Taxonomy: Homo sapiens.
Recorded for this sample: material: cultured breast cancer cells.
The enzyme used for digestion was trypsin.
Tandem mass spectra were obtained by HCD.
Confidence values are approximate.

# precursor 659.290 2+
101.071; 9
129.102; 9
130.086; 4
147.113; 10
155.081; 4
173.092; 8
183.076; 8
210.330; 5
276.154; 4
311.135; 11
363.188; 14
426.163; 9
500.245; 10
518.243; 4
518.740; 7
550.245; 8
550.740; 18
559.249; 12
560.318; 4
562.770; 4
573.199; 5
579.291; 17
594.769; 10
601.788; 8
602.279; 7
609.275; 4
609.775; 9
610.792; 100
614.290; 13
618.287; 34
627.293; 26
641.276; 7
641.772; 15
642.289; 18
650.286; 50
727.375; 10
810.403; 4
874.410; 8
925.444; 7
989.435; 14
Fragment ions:
y1+ +K	147.11
y2+ +E	276.15
y3+ +S	363.19
y4+ +H	500.25
y5+ +N	614.29
y6+ +L	727.38
y7+ +M[Oxidation]	874.41
y8+ +D	989.44
y9++ +Q	559.25
y10++ +A	594.77
y1-H2O+	129.10
y1-NH3+	130.09
y8-CH4SO+	925.44
y9-H2O++	550.25
y9-NH3++	550.74
y10-CH4SO++	562.77
b2-H2O+	183.08
b3-H2O+	311.14
b4-H2O+	426.16
b5-H2O+	573.20
a2+	173.09
p-CH4SO++	627.29
p-H2O++	650.29
imm. Q	101.07
Best candidate: EAQDM[Oxidation]LNHSEK 99%
Modifications: oxidation on M5; Share of listed intensity explained: 53%; Cleavages seen: 10 of 10; Organism: Homo sapiens; Observed mass: 1316.565 Da; Stretches of unproven order: none